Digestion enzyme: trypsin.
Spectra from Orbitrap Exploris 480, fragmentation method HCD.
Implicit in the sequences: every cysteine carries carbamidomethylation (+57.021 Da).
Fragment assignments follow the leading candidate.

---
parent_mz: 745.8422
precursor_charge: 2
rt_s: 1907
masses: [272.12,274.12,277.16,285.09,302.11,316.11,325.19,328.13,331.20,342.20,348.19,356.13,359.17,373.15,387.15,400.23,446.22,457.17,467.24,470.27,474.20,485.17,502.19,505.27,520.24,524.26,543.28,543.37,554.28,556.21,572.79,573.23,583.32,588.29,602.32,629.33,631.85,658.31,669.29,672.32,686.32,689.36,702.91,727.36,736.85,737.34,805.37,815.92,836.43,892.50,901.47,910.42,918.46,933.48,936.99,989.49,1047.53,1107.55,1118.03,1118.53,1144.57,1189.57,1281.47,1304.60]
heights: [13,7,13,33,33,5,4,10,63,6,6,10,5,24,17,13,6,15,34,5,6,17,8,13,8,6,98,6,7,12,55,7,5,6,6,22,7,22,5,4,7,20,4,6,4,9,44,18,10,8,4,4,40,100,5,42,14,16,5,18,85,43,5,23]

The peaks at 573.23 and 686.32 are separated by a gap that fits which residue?
Between the peaks lies a gap of 113.09, matching leucine or isoleucine (L/I), for which the residue mass is 113.08.

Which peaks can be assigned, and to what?
543.28 = y5, 331.20 = y3, 805.37 = y7, 1189.57 = y11, 989.49 = y9, 918.46 = y8, 302.11 = b2, 373.15 = b3, 1304.60 = y12, 658.31 = y6, 1118.53 = y10, 387.15 = internal-DAEA, 272.12 = internal-AEA, 502.19 = b4, 274.12 = a2, 686.32 = b6, 573.23 = b5, 474.20 = a4, 446.22 = y4, 316.11 = internal-DAE

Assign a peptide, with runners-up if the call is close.
WDAEALFDPDPSK (prob. 99%)

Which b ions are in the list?
b2, b3, b4, b5 and b6.